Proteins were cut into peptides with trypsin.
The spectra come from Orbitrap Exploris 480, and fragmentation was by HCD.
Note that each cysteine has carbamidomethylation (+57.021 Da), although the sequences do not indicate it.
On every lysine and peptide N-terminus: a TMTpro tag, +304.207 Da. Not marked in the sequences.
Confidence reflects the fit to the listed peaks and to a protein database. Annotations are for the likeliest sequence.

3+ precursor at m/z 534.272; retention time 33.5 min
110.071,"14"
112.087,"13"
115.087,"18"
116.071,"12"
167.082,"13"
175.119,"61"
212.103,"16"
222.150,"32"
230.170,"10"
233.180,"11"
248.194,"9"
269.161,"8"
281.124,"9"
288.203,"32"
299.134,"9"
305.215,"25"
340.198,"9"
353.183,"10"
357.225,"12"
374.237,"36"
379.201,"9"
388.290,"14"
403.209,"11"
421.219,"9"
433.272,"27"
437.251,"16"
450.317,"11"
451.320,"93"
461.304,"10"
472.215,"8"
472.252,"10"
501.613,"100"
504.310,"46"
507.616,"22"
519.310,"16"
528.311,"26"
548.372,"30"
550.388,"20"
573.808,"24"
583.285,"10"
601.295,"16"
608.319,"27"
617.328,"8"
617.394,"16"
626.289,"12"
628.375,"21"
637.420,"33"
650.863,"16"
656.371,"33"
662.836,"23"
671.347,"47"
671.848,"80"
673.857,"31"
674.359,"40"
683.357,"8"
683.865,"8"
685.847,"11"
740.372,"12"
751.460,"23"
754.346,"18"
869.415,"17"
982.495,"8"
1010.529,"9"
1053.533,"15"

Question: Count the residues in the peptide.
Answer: Its length is 10 residues.

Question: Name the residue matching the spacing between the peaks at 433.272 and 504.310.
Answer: A residue mass of 71.037, that of alanine (A), matches the observed gap of 71.038.

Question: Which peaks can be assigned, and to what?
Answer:
y1+ +R: 175.119
y2+ +I: 288.203
b1+ +Q: 433.272
b2+ +A: 504.310
b3+ +L: 617.394
b7++: 573.808
y3-H3PO4+: 357.225
y4-H3PO4+: 472.252
y5-H3PO4+: 601.295
y6-H3PO4++: 379.201
b8-H3PO4++: 608.319
precursor-H3PO4+++: 501.613
Imm-R-NH3: 112.087
cleaved tag: 305.215

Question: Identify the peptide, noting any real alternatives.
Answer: {"QALEREDS(ph)IR": 0.99}

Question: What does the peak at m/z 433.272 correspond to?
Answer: m/z 433.272 corresponds to b1+, i.e. the first residue (Q), charge 1+.

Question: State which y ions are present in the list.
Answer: y1 and y2.